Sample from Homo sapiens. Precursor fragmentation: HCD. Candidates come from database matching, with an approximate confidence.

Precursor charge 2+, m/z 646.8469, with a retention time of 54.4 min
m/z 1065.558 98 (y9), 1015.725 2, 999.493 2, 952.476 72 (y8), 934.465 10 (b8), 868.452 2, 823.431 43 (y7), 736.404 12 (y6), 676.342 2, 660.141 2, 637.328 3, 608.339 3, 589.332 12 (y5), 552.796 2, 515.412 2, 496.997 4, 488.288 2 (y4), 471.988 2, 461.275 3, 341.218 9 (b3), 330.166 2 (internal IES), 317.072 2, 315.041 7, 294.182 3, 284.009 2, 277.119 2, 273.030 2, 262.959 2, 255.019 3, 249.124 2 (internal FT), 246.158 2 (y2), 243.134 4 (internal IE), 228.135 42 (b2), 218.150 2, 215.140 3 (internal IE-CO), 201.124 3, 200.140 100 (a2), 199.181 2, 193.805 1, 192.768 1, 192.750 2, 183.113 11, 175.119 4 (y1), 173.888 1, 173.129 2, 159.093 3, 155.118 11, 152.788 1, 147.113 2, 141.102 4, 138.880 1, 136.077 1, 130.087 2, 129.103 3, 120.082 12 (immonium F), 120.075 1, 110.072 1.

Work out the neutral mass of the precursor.
1291.679 Da, found by subtracting 1.00728 from the m/z and multiplying the difference by 2.

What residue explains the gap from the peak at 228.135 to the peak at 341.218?
Observed difference: 113.083. Matching residue: leucine or isoleucine (L/I). Residue mass: 113.084.

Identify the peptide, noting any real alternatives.
1) NIIESFTELAR: almost certain